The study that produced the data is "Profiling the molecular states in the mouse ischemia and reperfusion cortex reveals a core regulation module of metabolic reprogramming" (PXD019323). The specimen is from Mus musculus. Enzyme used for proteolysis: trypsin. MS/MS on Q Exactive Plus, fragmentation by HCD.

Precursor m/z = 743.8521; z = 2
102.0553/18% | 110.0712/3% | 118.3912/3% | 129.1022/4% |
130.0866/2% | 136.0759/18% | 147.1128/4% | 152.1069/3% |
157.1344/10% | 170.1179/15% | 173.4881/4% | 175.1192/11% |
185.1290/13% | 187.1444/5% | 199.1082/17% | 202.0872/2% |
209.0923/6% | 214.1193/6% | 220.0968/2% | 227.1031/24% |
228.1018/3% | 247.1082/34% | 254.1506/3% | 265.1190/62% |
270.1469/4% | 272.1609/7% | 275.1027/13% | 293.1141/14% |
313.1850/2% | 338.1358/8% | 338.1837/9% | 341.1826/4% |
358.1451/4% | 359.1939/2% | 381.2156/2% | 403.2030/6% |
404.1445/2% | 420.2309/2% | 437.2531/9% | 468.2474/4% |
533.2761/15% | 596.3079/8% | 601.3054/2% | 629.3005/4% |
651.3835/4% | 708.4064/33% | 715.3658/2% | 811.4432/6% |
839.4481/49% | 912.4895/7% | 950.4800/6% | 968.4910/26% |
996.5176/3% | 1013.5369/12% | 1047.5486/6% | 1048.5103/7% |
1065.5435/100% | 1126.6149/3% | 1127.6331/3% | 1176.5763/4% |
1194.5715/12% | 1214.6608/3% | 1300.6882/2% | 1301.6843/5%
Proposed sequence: EYEPEMGK[+86.0368]VYR
Certainty: 90%
Chemical formula: C66H99N15O22S; Theoretical neutral mass: 1485.6810 Da; Precursor error: +5.8 ppm; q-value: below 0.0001; Precursor neutral mass: 1485.690 Da
What each peak is: 175.1192 -> y1, 338.1837 -> y2, 437.2531 -> y3, 651.3835 -> y4, 708.4064 -> y5, 839.4481 -> y6, 420.2309 -> y6++, 968.4910 -> y7, 1065.5435 -> y8, 533.2761 -> y8++, 293.1141 -> b2, 950.4800 -> y7-H2O, 1048.5103 -> y8-NH3, 1176.5763 -> y9-H2O, 275.1027 -> b2-H2O, 404.1445 -> b3-H2O, 102.0553 -> a1, 265.1190 -> a2, 199.1082 -> internal EP-CO, 209.0923 -> internal EP-H2O, 227.1031 -> internal EP, 272.1609 -> internal GK[+86.0368], 358.1451 -> internal PEM, 403.2030 -> internal MGK[+86.0368], 629.3005 -> internal PEMGK[+86.0368], 136.0759 -> Y immonium